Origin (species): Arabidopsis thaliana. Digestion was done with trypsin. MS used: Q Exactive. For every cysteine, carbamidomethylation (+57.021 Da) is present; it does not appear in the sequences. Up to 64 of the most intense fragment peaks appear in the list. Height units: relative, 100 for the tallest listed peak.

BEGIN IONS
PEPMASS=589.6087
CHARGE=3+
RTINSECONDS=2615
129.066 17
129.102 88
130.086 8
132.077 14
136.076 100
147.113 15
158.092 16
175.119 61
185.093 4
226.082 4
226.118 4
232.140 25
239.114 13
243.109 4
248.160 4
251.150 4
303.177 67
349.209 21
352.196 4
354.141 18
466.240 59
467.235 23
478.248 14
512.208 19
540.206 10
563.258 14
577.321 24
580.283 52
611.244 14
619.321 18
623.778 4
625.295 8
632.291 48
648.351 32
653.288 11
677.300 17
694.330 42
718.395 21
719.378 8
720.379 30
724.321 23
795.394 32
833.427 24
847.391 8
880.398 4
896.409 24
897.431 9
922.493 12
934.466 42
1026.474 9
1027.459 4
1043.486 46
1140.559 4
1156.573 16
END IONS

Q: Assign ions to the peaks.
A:
129.066 → b2+
136.076 → imm. Y
158.092 → y1-NH3+
175.119 → y1+
232.140 → y2+
239.114 → int. TH
251.150 → int. HL
303.177 → y3+
352.196 → int. THL
354.141 → int. DTH
466.240 → y4+
563.258 → y5-NH3+
580.283 → y5+
611.244 → b6+
677.300 → y6-NH3+
694.330 → y6+
724.321 → b7+
896.409 → y8+
1026.474 → y9-NH3+
1043.486 → y9+
1156.573 → y10+

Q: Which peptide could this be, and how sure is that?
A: AGEDTHLFTTNNYAGR
Probability: 0.99